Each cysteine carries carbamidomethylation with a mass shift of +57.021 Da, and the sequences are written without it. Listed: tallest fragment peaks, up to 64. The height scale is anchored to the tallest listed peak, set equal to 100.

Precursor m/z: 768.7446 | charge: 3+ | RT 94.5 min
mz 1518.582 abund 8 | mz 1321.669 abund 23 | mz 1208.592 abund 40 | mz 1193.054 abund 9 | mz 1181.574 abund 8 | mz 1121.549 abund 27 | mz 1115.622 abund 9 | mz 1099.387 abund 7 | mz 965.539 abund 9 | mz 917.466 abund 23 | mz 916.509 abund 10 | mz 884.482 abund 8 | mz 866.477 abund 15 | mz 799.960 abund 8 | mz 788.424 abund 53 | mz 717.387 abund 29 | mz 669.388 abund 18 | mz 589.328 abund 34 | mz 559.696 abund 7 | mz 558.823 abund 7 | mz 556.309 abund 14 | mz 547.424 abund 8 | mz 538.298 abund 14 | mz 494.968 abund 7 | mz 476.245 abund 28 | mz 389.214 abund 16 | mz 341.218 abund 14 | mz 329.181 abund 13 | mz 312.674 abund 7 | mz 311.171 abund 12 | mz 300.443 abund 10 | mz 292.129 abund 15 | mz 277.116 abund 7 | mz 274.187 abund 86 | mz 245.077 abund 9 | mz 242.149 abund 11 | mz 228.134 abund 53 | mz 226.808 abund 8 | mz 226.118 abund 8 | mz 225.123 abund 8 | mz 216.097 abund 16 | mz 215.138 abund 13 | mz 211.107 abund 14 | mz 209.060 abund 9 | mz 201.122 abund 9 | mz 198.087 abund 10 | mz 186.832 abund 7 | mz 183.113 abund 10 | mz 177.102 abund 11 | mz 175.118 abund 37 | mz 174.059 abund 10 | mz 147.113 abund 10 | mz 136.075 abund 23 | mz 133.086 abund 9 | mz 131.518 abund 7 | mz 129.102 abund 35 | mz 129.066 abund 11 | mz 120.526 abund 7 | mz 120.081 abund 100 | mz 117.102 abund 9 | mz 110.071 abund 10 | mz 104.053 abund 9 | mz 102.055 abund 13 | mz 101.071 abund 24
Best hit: VQLSQIQSVISGFEAQLSDVR (99%)
Molecular formula: C100H166N28O34; Theoretical neutral mass: 2303.2121 Da; Precursor error: -0.1 ppm; Share of listed intensity explained: 71%; Cleavages seen: 16 of 20; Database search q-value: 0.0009; Order taken from the database: V1-Q2, S4-Q5, Q7-S8, G12-F13
Identified fragments: y1 175.118, y2 274.187, y3 389.214, y4 476.245, y5 589.328, y6 717.387, y7 788.424, y8 917.466, y10 1121.549, y11 1208.592, y12 1321.669, b2 228.134, b3 341.218, b5 556.309, b6 669.388, b8 884.482, b2-NH3 211.107, b5-H2O 538.298, b8-H2O 866.477, b9-H2O 965.539, int(LS-H2O) 183.113, int(SQ-H2O) 198.087, int(LS) 201.122, int(SQ) 216.097, int(QL) 242.149, int(FE) 277.116, int(SGF) 292.129, int(QLS-H2O) 311.171, int(QLS) 329.181, immonium Q 101.071, immonium E 102.055, immonium F 120.081

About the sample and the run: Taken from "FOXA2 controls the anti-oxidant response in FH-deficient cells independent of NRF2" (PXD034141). The biological material was derived from Mus musculus. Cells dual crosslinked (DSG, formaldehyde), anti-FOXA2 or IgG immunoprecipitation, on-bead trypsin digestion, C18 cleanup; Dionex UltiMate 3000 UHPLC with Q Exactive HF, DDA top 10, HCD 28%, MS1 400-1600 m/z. Sample conditions: strain: Fh1-/- clone 1 cell line; material: cells; genotype: Fh1 knockout; time: 48 hours culture; extract: RIME immunoprecipitation, on-bead tryptic digest. Protein cleavage by trypsin. Fragmentation by HCD; spectra measured on Q Exactive HF.